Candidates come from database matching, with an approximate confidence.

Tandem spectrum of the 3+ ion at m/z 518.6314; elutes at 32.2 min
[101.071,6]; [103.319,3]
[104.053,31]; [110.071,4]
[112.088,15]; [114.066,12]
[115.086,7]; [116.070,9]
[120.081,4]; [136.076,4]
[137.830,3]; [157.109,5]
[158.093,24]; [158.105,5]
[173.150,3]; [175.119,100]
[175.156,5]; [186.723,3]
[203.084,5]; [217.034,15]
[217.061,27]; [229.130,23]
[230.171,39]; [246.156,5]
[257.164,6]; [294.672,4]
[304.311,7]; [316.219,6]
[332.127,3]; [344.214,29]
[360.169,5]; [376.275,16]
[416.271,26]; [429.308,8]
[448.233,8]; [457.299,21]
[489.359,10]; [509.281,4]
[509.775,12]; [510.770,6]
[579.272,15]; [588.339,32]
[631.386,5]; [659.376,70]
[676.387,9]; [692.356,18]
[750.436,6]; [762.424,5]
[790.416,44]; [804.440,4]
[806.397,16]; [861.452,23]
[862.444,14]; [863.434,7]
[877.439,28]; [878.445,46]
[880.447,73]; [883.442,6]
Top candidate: [+229.1629]-SVPYQC[+57.0215]TLK[+229.1629]
Confidence in the match: high
PTMs: a TMT 6/10/11-plex tag on the N-terminus, carbamidomethylation on C6 and a TMT 6/10/11-plex tag on K9
Elemental formula: C64[13C]8H118N14[15N]2O19S
Monoisotopic mass: 1552.8689 Da
Mass error: +2.2 ppm
Bond coverage: 5 of 8
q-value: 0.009
Protein's organism: Rattus norvegicus
Residues whose order the peaks leave open: S1-V2, P3-Y4, C6-T7
Fragment assignments: 376.275: y1+ +K[+229.1629], 489.359: y2+ +L, 750.436: y4+ +C[+57.0215]T, 416.271: b2+ +[+229.1629]-SV, 676.387: b4+ +PY, 804.440: b5+ +Q, 101.071: imm. Q, 136.076: imm. Y, 230.171: whole tag
Likely co-fragmented peptide: [+229.1629]-NLMAMAR, 2+, precursor 518.29. Ions: 175.119: y1+, 246.156: y2+, 448.233: y4+, 457.299: b2+, 579.272: y5+, 588.339: b3+, 659.376: b4+, 692.356: y6+, 790.416: b5+, 861.452: b6+

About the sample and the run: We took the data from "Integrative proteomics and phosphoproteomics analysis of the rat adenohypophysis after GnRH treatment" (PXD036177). The biological source of the sample is Rattus norvegicus. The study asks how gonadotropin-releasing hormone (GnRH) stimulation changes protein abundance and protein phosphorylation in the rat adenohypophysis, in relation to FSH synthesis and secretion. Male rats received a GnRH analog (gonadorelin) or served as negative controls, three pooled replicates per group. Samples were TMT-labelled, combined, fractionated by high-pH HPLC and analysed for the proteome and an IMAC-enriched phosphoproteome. Conditions of this sample: material: adenohypophysis; multiplexed conditions: negative control and GnRH (gonadorelin) treated. Proteolysis was carried out with trypsin. Measured on Q Exactive HF (HCD).